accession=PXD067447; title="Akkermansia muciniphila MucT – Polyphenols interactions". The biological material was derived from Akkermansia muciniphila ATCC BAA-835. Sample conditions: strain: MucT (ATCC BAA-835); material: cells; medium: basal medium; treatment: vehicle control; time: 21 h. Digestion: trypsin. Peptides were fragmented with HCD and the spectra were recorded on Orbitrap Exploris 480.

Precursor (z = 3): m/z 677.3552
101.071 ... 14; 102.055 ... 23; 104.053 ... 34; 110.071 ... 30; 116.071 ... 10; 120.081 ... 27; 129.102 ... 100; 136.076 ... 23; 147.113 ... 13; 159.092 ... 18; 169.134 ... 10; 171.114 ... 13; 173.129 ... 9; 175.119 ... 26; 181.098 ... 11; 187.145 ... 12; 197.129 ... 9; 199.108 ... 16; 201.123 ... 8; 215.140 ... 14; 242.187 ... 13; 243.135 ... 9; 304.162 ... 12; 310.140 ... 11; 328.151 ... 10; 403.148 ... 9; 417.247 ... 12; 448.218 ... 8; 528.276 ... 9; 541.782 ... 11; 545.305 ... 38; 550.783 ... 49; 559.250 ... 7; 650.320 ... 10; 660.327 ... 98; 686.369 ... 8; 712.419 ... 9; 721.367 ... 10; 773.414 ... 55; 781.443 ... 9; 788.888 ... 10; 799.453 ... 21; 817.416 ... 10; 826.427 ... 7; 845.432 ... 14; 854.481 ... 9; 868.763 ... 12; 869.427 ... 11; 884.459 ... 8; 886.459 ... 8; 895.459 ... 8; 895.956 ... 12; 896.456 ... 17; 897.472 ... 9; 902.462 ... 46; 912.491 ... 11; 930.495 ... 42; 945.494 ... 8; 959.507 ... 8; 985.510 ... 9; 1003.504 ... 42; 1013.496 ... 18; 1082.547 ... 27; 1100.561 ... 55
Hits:
1) LKIELDSMPTEIDQIER - 0.99
Mods: none | Cleavages seen: 12 of 16 | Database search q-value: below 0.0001 | Species: Akkermansia muciniphila | Precursor neutral mass: 2029.044 Da | Residues the ladder does not order: L1-K2, I3-D6
Fragment assignments: 175.119 y1+ | 304.162 y2+ | 417.247 y3+ | 545.305 y4+ | 660.327 y5+ | 773.414 y6+ | 902.462 y7+ | 1003.504 y8+ | 1100.561 y9+ | 550.783 y9++ | 242.187 b2+ | 712.419 b6+ | 799.453 b7+ | 930.495 b8+ | 528.276 y4-NH3+ | 884.459 y7-H2O+ | 1082.547 y9-H2O+ | 541.782 y9-H2O++ | 169.134 b3-H2O++ | 781.443 b7-H2O+ | 912.491 b8-H2O+ | 171.114 internal PT-CO | 181.098 internal PT-H2O | 199.108 internal PT | 215.140 internal IE-CO | 243.135 internal IE | 310.140 internal PTE-H2O | 328.151 internal PTE | 101.071 immonium Q | 102.055 immonium E | 104.053 immonium M